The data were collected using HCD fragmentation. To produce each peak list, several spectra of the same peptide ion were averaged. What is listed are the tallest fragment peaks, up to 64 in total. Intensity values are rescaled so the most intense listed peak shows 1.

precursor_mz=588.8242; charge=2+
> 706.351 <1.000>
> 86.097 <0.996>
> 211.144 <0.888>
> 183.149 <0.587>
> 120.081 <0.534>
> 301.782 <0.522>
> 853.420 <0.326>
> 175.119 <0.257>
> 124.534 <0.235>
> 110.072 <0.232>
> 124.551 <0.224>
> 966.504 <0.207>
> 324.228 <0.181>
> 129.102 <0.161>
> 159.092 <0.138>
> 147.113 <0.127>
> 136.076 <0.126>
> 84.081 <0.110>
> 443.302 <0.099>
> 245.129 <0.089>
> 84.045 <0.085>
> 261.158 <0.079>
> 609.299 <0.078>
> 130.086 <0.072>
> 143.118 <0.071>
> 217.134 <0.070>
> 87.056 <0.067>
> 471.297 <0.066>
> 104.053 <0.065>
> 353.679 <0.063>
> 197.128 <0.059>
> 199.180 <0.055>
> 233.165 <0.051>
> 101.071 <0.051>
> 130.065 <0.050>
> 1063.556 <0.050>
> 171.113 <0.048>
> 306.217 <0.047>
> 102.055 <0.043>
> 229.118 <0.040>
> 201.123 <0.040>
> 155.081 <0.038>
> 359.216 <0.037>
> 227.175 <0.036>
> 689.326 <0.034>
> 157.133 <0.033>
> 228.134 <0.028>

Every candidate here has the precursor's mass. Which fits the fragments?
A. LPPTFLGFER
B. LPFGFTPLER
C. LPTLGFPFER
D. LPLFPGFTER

Option D: LPLFPGFTER.

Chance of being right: 0.99
Annotation:
84.045	immonium E-18
86.097	immonium L/I
102.055	immonium E
120.081	immonium F
155.081	internal PG
175.119	y1
183.149	a2
211.144	b2
217.134	internal FP-28
233.165	internal LF-28
245.129	internal FP
261.158	internal LF
306.217	b3-18
324.228	b3
353.679	y6^2+
443.302	a4
471.297	b4
609.299	y5
689.326	y6-17
706.351	y6
853.420	y7
966.504	y8
1063.556	y9